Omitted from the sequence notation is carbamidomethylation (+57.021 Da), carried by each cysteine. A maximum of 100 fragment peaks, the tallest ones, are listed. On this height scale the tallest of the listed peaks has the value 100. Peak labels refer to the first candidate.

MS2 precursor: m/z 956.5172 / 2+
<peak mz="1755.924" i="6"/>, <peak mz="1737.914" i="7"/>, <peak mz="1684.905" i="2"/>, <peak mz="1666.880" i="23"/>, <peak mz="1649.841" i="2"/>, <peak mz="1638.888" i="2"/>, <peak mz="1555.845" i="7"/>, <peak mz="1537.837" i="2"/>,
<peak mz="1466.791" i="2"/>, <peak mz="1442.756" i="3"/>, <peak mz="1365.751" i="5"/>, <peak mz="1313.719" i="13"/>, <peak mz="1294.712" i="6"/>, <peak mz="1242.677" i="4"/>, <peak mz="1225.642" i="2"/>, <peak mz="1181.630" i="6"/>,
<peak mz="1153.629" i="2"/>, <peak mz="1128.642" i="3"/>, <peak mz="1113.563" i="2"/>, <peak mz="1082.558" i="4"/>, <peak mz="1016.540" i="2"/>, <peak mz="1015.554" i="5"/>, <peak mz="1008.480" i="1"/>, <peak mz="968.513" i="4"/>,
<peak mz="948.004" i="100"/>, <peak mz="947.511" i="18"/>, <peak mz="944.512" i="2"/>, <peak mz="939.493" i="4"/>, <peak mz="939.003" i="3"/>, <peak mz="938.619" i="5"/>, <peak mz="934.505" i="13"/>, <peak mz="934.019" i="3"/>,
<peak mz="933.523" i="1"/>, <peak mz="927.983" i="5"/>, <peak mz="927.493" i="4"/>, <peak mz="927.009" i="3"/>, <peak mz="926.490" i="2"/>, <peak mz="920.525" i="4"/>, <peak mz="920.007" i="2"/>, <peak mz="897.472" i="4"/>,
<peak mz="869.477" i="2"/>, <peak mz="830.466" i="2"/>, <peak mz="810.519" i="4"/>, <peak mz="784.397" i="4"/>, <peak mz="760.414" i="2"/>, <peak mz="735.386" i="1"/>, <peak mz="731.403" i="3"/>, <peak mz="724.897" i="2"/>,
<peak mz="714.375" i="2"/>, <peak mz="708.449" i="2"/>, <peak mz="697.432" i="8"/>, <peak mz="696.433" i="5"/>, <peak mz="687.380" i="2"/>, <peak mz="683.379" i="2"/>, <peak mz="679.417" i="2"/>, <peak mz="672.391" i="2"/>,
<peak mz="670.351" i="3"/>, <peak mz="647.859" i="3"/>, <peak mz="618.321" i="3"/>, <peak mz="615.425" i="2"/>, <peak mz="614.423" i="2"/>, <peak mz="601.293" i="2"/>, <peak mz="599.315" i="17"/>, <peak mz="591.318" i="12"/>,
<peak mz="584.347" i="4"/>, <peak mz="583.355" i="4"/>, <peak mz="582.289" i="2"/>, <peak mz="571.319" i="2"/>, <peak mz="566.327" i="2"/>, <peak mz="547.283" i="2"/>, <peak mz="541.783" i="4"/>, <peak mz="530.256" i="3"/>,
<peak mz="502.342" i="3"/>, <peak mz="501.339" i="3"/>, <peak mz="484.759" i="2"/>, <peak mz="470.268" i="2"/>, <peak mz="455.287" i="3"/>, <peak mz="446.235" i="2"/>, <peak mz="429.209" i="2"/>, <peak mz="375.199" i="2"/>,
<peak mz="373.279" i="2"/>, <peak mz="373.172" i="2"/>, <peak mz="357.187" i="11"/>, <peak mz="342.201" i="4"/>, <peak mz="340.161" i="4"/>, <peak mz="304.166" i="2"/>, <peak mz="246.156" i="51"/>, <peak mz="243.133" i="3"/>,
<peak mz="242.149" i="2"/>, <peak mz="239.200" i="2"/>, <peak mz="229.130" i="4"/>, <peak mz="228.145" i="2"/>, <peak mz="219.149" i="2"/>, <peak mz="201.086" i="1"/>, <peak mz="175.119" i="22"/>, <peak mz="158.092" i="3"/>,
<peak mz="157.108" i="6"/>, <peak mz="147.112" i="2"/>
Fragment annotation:
* 175.12 = y1
* 246.16 = y2
* 375.20 = y3
* 446.24 = y4
* 547.28 = y5
* 618.32 = y6
* 731.40 = y7
* 830.47 = y8
* 944.51 = y9
* 1015.55 = y10
* 1128.64 = y11
* 1242.68 = y12
* 1313.72 = y13
* 1442.76 = y14
* 1555.85 = y15
* 1684.91 = y16
* 1755.92 = y17
* 228.15 = b2
* 357.19 = b3
* 470.27 = b4
* 599.32 = b5
* 670.35 = b6
* 784.40 = b7
* 897.47 = b8
* 968.51 = b9
* 484.76 = b9²⁺
* 1082.56 = b10
* 541.78 = b10²⁺
* 1181.63 = b11
* 591.32 = b11²⁺
* 1294.71 = b12
* 647.86 = b12²⁺
* 1365.75 = b13
* 683.38 = b13²⁺
* 1466.79 = b14
* 1537.84 = b15
* 1666.88 = b16
* 1737.91 = b17
* 157.11 = y1-H2O
* 158.09 = y1-NH3
* 229.13 = y2-NH3
* 429.21 = y4-NH3
* 530.26 = y5-NH3
* 601.29 = y6-NH3
* 714.38 = y7-NH3
* 927.49 = y9-NH3
* 1225.64 = y12-NH3
* 340.16 = b3-NH3
* 582.29 = b5-NH3
* 724.90 = b14-H2O²⁺
* 760.41 = b15-H2O²⁺
* 1649.84 = b16-NH3
* 571.32 = a5
* 869.48 = a8
* 1153.63 = a11
* 1638.89 = a16
* 947.51 = precursor-H2O²⁺
* 948.00 = precursor-NH3²⁺
* 201.09 = int AE
* 243.13 = int EL
* 373.17 = int ATAE
* 1016.54 = y10+i
Matches:
1. RAELEANLANVLATAEAR 99%
Modifications: none; Theoretical neutral mass: 1911.0174 Da; Mass error: +1.3 ppm; Explained intensity: 80%; Bonds covered: 17 of 17; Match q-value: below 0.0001; Precursor neutral mass: 1911.020 Da

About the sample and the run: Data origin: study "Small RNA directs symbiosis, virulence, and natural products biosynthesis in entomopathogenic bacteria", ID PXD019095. The sample was sourced from Photorhabdus laumondii. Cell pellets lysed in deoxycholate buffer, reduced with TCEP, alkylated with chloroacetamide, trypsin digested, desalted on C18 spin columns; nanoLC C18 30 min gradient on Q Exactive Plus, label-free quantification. The proteins had been digested by trypsin.